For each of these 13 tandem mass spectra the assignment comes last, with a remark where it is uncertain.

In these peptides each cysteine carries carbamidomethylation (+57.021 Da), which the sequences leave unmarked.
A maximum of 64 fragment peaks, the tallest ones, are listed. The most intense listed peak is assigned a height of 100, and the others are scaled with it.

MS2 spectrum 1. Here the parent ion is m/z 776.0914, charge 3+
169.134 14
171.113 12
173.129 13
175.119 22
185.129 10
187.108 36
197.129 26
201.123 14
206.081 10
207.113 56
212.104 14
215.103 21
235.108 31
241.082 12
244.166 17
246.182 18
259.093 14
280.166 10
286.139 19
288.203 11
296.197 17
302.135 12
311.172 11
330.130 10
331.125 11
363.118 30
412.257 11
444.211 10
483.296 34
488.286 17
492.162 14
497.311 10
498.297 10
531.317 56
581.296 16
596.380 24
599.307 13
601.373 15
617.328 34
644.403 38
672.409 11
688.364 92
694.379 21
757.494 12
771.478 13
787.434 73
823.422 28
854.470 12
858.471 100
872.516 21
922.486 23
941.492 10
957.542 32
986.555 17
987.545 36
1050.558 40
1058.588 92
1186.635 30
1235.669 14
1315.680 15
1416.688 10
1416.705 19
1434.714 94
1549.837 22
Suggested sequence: DVSPTVLLTNDLTVAVAEEAIR (secure)
Assignments:
mz,ion
175.12,y1
288.20,y2
488.29,y4
617.33,y5
688.36,y6
787.43,y7
858.47,y8
957.54,y9
1058.59,y10
215.10,b2
302.14,b3
599.31,b6
581.30,b6-H2O
694.38,b7-H2O
187.11,a2
286.14,SPT internal
330.13,AEE internal
331.13,TND internal
444.21,LTND internal

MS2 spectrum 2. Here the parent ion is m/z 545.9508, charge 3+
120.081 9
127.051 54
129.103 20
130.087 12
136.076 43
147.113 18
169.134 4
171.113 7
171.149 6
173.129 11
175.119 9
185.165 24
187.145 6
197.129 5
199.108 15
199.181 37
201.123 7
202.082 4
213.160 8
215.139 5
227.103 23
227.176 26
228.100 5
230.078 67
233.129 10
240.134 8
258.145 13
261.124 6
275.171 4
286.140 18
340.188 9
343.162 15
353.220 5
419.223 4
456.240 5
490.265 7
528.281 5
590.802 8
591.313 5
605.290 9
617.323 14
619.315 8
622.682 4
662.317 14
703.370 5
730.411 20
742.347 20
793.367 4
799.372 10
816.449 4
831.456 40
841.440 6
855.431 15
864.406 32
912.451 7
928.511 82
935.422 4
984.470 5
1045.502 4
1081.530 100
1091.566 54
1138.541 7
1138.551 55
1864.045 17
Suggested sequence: no reliable match

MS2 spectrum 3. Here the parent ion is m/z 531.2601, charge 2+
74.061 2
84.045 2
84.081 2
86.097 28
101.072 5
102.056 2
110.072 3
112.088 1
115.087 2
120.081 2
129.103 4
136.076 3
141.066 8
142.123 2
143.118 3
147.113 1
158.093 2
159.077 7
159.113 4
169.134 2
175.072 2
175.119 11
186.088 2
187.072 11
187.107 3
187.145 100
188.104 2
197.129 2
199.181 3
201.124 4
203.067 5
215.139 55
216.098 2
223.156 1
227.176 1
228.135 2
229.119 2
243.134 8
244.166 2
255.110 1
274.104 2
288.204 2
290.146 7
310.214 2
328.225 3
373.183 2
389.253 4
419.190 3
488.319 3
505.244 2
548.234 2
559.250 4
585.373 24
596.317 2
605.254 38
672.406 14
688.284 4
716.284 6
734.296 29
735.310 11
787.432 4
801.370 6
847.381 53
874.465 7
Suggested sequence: TLLEGEES(+27.99)R (probable)
Assignments:
mz,ion
175.12,y1
290.15,y2
419.19,y3
548.23,y4
605.25,y5
734.30,y6
847.38,y7
215.14,b2
328.23,b3
158.09,y1-NH3
716.28,y6-H2O
197.13,b2-H2O
310.21,b3-H2O
74.06,a1
187.15,a2
159.08,EG-CO internal
187.07,EG internal
199.18,LL-CO internal
227.18,LL internal
243.13,LE internal
84.05,imm E-H2O
86.10,imm L/I
102.06,imm E
112.09,imm R-NH3

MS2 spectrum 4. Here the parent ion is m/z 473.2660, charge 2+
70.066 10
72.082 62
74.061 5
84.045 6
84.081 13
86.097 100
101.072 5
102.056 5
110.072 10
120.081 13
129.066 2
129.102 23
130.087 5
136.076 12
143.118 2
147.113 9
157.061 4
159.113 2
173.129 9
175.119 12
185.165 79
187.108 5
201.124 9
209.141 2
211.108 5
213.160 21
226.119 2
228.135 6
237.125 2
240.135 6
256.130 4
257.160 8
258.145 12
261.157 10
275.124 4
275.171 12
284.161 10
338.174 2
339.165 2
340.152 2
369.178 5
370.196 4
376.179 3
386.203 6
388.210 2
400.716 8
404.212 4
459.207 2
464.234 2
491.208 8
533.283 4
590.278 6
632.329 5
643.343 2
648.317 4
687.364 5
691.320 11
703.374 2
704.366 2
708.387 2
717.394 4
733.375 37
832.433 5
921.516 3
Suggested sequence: IVTS(+27.99)IEQK (probable)
Assignments:
mz,ion
147.11,y1
275.17,y2
404.21,y3
632.33,y5
733.38,y6
832.43,y7
213.16,b2
129.10,y1-H2O
130.09,y1-NH3
257.16,y2-H2O
258.15,y2-NH3
386.20,y3-H2O
185.17,a2
173.13,VT-CO internal
201.12,VT internal
459.21,TS(+27.99)IE internal
72.08,imm V
74.06,imm T
84.05,imm E-H2O
84.08,imm K-NH3
86.10,imm L/I
101.07,imm Q
102.06,imm E

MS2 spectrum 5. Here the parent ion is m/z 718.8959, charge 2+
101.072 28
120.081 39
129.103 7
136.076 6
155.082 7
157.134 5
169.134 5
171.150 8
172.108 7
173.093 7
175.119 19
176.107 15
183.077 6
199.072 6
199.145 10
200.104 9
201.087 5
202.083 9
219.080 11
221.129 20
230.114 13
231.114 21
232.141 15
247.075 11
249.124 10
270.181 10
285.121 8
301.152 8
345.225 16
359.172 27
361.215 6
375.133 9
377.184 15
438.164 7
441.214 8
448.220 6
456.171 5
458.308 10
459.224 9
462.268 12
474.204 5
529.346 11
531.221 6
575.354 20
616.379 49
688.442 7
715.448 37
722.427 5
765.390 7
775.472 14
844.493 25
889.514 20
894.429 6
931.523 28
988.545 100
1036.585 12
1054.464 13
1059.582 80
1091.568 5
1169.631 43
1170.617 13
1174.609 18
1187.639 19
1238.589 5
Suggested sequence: DMAGVLKPHAATLL (uncertain)
Assignments:
mz,ion
722.43,y7
247.08,b2
375.13,b4
474.20,b5
1091.57,b11
1174.61,b12-H2O
219.08,a2

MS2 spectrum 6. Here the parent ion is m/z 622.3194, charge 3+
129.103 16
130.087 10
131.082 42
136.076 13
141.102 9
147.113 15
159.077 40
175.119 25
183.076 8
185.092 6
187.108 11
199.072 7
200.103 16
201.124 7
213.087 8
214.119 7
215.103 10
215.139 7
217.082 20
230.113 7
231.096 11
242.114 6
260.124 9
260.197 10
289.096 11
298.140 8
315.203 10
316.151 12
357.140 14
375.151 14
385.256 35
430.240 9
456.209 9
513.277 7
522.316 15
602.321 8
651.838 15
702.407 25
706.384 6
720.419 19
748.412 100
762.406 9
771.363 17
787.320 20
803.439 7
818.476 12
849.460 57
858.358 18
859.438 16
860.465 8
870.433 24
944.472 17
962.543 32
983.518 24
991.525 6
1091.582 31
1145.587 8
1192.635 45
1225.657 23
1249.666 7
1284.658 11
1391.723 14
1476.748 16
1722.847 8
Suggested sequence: SATDVAQTELTPT(+27.99)HPIR (uncertain); or SATDVAQTELT(+27.99)PTHPIR (uncertain)
The doubt is over which residue is modified.
Assignments, assuming the first:
mz,ion
175.12,y1
385.26,y3
522.32,y4
748.41,y6
849.46,y7
962.54,y8
1091.58,y9
1192.64,y10
1391.72,y12
159.08,b2
260.12,b3
375.15,b4
651.84,y11-H2O(2+)
242.11,b3-H2O
357.14,b4-H2O
456.21,b5-H2O
131.08,a2
187.11,DV-CO internal
199.07,TD-H2O internal
200.10,AQ internal
213.09,TE-H2O internal
215.10,DV internal
215.14,LT internal
217.08,TD internal
230.11,QT internal
231.10,TE internal
298.14,TDV-H2O internal
316.15,TDV internal

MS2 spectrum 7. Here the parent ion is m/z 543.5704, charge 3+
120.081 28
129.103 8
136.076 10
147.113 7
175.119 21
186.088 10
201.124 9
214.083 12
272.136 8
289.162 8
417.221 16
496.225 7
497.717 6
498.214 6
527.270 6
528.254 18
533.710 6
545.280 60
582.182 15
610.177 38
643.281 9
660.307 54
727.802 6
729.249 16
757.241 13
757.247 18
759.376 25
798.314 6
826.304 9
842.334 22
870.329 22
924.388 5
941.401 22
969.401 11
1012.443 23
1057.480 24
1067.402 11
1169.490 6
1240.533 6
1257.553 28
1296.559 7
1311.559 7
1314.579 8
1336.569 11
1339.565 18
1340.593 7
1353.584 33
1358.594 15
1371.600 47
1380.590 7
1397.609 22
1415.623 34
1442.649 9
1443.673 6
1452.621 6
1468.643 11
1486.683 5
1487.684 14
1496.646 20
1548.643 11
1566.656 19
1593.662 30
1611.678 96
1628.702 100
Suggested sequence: no reliable match

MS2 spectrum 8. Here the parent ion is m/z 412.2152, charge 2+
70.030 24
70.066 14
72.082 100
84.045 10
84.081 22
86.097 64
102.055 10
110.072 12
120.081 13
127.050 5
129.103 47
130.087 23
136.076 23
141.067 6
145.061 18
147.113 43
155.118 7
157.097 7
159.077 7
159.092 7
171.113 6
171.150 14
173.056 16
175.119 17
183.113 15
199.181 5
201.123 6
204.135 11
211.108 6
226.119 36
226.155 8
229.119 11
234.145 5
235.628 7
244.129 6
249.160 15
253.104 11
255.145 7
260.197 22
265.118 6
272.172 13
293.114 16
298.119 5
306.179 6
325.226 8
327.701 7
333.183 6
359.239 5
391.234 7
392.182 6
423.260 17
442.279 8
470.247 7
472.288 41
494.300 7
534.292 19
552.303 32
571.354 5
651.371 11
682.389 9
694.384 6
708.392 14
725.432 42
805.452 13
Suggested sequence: N(+0.98)GVEYIK (secure)
Assignments:
mz,ion
147.11,y1
260.20,y2
423.26,y3
552.30,y4
651.37,y5
708.39,y6
173.06,b2
129.10,y1-H2O
130.09,y1-NH3
534.29,y4-H2O
145.06,a2
244.13,a3
157.10,GV internal
201.12,VE-CO internal
211.11,VE-H2O internal
229.12,VE internal
265.12,EY-CO internal
293.11,EY internal
392.18,VEY internal
72.08,imm V
84.05,imm E-H2O
84.08,imm K-NH3
86.10,imm L/I
102.06,imm E
136.08,imm Y

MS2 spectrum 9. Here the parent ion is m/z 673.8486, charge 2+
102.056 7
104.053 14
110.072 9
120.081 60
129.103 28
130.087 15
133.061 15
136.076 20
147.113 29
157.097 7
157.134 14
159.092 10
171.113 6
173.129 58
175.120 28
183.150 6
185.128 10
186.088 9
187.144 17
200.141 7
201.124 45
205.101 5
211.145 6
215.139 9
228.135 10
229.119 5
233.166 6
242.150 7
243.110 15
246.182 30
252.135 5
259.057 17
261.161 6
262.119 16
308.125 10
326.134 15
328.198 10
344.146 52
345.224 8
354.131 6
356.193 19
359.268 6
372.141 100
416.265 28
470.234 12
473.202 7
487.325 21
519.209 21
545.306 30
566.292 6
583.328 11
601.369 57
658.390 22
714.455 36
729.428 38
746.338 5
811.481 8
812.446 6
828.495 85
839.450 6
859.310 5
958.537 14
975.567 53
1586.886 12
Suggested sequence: (+27.99)-DDLFNINAGIVK (probable)
Assignments:
mz,ion
147.11,y1
246.18,y2
359.27,y3
487.33,y5
601.37,y6
714.46,y7
828.50,y8
975.57,y9
259.06,b2
372.14,b3
519.21,b4
746.34,b6
129.10,y1-H2O
130.09,y1-NH3
958.54,y9-NH3
354.13,b3-H2O
344.15,a3
171.11,GI internal
186.09,NA internal
200.14,NI-CO internal
201.12,DL-CO internal
228.14,NI internal
229.12,DL internal
233.17,LF-CO internal
242.15,AGI internal
243.11,NAG internal
261.16,LF internal
262.12,FN internal
356.19,INAG internal
120.08,imm F

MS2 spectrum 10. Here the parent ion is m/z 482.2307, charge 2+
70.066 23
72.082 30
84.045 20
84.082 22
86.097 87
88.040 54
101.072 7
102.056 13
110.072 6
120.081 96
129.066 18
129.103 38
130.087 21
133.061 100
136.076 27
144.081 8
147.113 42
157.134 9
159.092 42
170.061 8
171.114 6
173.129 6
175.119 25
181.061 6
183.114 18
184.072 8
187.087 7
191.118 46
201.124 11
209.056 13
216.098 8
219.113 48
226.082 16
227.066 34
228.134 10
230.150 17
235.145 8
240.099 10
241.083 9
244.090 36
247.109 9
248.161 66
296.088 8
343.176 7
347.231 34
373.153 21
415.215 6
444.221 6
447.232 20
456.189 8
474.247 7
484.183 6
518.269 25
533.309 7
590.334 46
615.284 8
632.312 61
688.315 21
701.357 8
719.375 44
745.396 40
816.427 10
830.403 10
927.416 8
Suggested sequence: DQEGWVTK at M+1 (secure)
Assignments:
mz,ion
147.11,y1
248.16,y2
347.23,y3
533.31,y4
590.33,y5
719.38,y6
244.09,b2
129.10,y1-H2O
130.09,y1-NH3
230.15,y2-H2O
701.36,y6-H2O
830.40,y7-NH3
415.22,y7-H2O(2+)
226.08,b2-H2O
227.07,b2-NH3
88.04,a1
216.10,a2
343.18,GWV internal
373.15,EGW internal
72.08,imm V
84.05,imm E-H2O
84.08,imm K-NH3
101.07,imm Q
102.06,imm E
159.09,imm W

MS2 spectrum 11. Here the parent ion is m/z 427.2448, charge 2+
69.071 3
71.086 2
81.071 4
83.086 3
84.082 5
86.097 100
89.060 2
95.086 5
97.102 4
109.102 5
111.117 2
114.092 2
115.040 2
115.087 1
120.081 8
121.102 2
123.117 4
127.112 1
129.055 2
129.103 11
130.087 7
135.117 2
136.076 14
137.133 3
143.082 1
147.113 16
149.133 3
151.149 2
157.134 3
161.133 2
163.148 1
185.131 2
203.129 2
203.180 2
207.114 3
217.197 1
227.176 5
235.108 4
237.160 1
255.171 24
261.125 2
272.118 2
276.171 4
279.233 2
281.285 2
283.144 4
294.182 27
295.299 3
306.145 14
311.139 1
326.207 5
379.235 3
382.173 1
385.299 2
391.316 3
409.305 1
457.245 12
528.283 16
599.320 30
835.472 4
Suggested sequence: (+27.99)-LLAAYFK (probable)
Assignments:
mz,ion
147.11,y1
294.18,y2
457.25,y3
528.28,y4
599.32,y5
255.17,b2
326.21,b3
129.10,y1-H2O
130.09,y1-NH3
276.17,y2-H2O
237.16,b2-H2O
379.24,b4-H2O
114.09,a1
227.18,a2
115.09,AA-CO internal
143.08,AA internal
207.11,AY-CO internal
235.11,AY internal
283.14,YF-CO internal
306.15,AAY internal
311.14,YF internal
84.08,imm K-NH3
86.10,imm L/I
120.08,imm F
136.08,imm Y

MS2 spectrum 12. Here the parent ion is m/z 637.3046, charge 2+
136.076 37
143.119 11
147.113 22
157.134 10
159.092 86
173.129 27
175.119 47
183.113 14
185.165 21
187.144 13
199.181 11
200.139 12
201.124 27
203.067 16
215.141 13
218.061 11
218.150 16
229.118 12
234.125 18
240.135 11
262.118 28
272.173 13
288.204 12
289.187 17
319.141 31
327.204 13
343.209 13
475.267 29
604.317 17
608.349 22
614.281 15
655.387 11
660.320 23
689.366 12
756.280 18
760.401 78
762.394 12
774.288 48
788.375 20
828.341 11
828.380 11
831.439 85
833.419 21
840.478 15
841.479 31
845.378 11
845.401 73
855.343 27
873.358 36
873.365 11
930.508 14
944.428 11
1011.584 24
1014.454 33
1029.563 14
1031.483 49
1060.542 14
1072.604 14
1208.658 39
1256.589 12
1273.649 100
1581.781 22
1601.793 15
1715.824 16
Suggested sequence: (+27.99)-TIWGQNYAHR (uncertain); or T(+27.99)IWGQNYAHR (outside chance)
The doubt is over which residue is modified.
Assignments, assuming the first:
mz,ion
175.12,y1
660.32,y5
788.38,y6
845.40,y7
1031.48,y8
614.28,b5
828.38,y7-NH3
1014.45,y8-NH3
944.43,b8-H2O
215.14,a2
136.08,imm Y
159.09,imm W

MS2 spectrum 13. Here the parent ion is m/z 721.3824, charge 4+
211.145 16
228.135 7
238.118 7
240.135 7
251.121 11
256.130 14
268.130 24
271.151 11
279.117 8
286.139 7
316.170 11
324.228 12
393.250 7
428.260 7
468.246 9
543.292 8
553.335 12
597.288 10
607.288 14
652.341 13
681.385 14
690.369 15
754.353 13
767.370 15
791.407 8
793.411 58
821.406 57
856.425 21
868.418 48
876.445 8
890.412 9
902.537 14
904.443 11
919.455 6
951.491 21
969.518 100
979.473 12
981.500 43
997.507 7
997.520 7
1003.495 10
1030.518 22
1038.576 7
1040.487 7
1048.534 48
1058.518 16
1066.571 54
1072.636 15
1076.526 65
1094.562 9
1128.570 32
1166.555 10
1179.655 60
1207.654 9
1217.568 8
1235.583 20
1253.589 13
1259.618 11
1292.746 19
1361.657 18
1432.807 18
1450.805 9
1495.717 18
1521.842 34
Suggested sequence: KLGHSEFGLPILSAAPSTPGT(+27.99)PVESSFK (outside chance); or KLGHSEFGLPILSAAPS(+27.99)TPGTPVESSFK (outside chance)
The doubt is over which residue is modified.
Assignments, assuming the first:
mz,ion
468.25,y4
597.29,y5
793.41,y7
979.47,y9
1076.53,y10
1361.66,y13
652.34,b6
856.43,b8
969.52,b9
1066.57,b10
1179.66,b11
1292.75,b12
1450.81,b14
1521.84,b15
904.44,y8-H2O
1058.52,y10-H2O
681.39,b13-H2O(2+)
1432.81,b14-H2O
1038.58,a10
211.15,LP internal
238.12,APS-H2O internal
240.14,AAP internal
256.13,APS internal
268.13,PST-H2O internal
286.14,PST internal
324.23,LPI internal
553.34,PILSAA internal

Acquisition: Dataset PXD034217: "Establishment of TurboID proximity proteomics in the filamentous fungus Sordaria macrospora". Organism(s): Sordaria macrospora. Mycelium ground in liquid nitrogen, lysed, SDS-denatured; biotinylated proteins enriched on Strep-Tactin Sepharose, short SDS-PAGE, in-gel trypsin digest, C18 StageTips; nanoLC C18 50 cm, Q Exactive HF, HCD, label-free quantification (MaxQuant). Enzymatic digestion was performed using trypsin. Tandem mass spectra were obtained on Q Exactive HF. Note that fragments of known charge are reported as if singly charged.